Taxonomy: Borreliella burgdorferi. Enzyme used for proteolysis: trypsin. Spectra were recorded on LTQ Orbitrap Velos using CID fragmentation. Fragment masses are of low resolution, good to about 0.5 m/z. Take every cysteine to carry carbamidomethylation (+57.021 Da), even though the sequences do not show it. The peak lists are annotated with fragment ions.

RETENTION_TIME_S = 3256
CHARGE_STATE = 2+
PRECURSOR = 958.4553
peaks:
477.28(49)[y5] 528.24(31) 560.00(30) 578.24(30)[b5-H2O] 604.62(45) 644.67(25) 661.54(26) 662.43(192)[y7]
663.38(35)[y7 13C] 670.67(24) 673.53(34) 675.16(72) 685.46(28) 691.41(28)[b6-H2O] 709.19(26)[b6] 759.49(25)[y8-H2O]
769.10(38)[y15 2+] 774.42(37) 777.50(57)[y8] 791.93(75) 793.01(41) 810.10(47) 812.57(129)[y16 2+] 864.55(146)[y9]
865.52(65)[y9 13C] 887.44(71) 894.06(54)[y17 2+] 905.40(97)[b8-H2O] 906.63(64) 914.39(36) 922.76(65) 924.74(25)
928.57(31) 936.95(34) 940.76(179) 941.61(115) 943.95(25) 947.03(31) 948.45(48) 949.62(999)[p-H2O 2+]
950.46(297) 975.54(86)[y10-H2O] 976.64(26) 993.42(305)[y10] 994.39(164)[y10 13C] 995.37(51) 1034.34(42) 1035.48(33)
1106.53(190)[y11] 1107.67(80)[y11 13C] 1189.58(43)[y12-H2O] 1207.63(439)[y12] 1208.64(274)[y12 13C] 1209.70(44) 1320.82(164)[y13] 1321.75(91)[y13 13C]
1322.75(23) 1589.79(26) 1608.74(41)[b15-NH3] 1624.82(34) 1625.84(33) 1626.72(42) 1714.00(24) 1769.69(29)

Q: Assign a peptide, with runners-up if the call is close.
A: EYSSEITIESDGKSVSGK
Estimated probability: 99%

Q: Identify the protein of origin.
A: Phosphocarrier protein HPr (ptsH, O51507), residues 28 to 45.

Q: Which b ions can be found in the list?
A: b6.